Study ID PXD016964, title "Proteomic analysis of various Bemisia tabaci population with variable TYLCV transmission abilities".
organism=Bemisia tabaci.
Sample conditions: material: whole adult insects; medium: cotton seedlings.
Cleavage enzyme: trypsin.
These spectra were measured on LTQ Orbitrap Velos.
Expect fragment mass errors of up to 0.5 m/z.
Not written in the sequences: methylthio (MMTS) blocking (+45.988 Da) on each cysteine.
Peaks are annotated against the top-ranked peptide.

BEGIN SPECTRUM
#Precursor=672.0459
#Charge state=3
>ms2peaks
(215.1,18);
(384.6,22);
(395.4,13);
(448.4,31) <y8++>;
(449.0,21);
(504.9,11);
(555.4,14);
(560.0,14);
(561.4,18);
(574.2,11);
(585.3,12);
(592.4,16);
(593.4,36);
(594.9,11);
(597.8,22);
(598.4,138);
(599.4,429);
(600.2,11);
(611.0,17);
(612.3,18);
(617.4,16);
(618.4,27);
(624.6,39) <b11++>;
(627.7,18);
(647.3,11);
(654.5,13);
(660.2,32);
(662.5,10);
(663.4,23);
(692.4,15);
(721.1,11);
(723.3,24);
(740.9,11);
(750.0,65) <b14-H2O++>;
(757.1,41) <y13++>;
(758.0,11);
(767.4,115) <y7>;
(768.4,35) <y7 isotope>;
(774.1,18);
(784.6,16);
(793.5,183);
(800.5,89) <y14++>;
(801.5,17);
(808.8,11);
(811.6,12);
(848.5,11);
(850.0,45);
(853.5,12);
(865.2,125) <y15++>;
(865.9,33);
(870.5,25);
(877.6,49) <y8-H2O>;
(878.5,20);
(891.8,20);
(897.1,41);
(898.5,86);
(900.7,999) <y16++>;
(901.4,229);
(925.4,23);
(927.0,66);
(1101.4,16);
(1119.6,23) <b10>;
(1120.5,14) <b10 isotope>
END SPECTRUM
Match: TIAESYEVLIKPDGIPLR
Assignment confidence: 0.99
Calculated monoisotopic mass: 2013.1146 Da
Precursor error: +0.6 ppm
Explained intensity: 45%
Bonds covered: 6 of 17
Order not shown by the fragments: T1-I2, Y6-I10, P12-R18